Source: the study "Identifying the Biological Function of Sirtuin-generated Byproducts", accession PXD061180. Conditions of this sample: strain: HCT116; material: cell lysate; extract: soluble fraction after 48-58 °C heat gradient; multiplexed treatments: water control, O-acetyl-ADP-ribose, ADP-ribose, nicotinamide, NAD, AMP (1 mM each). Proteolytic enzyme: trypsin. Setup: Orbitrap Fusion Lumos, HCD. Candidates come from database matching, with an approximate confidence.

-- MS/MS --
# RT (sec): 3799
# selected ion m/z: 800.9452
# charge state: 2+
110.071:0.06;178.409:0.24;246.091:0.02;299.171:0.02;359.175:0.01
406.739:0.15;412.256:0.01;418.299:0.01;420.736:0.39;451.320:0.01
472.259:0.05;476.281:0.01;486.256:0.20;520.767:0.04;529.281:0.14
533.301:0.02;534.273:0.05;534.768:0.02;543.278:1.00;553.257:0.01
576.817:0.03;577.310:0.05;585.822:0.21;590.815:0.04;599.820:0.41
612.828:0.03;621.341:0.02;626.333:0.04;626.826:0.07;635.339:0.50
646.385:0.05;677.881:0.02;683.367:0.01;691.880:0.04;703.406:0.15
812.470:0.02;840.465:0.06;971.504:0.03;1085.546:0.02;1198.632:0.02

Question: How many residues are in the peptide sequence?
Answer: Length: 13 residues.

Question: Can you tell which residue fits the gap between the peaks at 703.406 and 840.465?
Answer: The difference is 137.059, which corresponds to histidine (H), residue mass 137.059.

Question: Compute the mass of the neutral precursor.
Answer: (m/z − 1.00728) × 2 = 1599.876 Da.

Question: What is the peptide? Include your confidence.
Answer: (tmtpro)-NGGLGHMNIALLS
Estimated confidence: 99%
Alternative assignments: n/a

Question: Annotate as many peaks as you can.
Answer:
110.071	immonium H
246.091	internal MN
299.171	internal NIA
359.175	internal MNI
412.256	internal NIAL
420.736	b6++
476.281	b2+
486.256	b7++
533.301	b3+
534.273	b8-H2O++
534.768	b8-NH3++
543.278	b8++
590.815	b9-H2O++
599.820	b9++
626.333	b10-H2O++
626.826	b10-NH3++
635.339	b10++
646.385	b4+
683.367	b11-NH3++
691.880	b11++
703.406	b5+
812.470	a6+
840.465	b6+
971.504	b7+
1085.546	b8+
1198.632	b9+

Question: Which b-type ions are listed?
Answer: b2, b3, b4, b5, b6, b7, b8, b9, b10 and b11.

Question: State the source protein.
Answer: Thioredoxin-dependent peroxide reductase, mitochondrial (PRDX3, P30048), residues 150 to 162.